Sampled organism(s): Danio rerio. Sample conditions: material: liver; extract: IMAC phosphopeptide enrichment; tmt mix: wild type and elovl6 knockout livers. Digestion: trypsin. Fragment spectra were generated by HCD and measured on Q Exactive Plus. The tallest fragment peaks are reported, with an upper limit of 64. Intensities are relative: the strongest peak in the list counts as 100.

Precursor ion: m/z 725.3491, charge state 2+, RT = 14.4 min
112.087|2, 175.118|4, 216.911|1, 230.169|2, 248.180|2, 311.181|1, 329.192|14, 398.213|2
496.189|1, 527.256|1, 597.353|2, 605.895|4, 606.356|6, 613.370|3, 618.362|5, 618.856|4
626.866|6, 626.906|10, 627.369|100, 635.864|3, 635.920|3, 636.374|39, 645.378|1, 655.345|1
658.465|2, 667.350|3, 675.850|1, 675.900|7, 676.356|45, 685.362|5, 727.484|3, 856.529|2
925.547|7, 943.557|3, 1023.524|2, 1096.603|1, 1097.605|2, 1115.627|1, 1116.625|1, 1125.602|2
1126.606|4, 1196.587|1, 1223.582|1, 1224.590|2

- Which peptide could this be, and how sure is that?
  (tmt)-AK(tmt)S(ph)ES(ph)PGR - 0.99

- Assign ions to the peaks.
  112.087,imm. R-NH3
175.118,y1
230.169,tag ion
311.181,y3-H2O
329.192,y3
398.213,y4-H3PO4
496.189,y4
527.256,y5-H3PO4
658.465,b2
676.356,p-H3PO4^2+
727.484,b3-H3PO4
856.529,b4-H3PO4
1023.524,b5-H3PO4

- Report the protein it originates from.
  Zinc finger and BTB domain-containing 37 (zbtb37, Q1LV62), residues 331 to 338.